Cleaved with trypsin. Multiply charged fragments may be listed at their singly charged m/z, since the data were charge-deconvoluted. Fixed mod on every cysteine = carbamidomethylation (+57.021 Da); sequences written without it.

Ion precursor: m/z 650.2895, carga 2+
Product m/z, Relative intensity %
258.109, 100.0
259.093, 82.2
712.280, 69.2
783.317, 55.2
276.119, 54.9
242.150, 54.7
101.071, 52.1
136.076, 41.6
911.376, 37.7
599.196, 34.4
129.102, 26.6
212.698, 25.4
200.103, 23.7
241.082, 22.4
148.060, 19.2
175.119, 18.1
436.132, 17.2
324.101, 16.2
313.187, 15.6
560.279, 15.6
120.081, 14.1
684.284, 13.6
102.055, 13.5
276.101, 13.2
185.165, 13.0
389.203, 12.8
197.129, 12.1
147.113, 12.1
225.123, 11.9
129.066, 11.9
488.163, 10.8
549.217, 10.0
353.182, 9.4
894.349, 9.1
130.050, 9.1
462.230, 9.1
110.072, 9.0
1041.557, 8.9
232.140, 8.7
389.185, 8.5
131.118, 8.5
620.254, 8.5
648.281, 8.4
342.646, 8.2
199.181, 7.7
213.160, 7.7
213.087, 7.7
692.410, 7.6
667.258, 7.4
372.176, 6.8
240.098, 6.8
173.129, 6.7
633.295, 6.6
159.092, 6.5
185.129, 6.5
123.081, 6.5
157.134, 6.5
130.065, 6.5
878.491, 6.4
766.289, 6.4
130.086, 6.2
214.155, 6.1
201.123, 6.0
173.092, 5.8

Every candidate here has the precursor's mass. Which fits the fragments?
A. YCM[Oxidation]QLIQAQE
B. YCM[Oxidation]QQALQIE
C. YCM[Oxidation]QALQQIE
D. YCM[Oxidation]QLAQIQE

YCM[Oxidation]QLAQIQE, labeled D.

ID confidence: 0.99
Peak assignments: {"y1 +E": 148.060, "y2 +Q": 276.119, "y3 +I": 389.203, "b2 +YC": 324.101, "b4 +M[Oxidation]Q": 599.196, "b5 +L": 712.280, "b6 +A": 783.317, "b7 +Q": 911.376, "y1-H2O": 130.050, "y2-H2O": 258.109, "y2-NH3": 259.093, "y3-NH3": 372.176, "b5-CH4SO": 648.281, "b6-NH3": 766.289, "b7-NH3": 894.349, "a5": 684.284, "internal LA-CO": 157.134, "internal LA": 185.129, "internal AQ": 200.103, "internal QL-CO": 214.155, "internal QL": 242.150, "internal M[Oxidation]Q": 276.101, "internal QLA": 313.187, "internal M[Oxidation]QL": 389.185, "internal CM[Oxidation]Q": 436.132, "internal CM[Oxidation]QL": 549.217, "imm(Q)": 101.071, "imm(E)": 102.055, "imm(Y)": 136.076}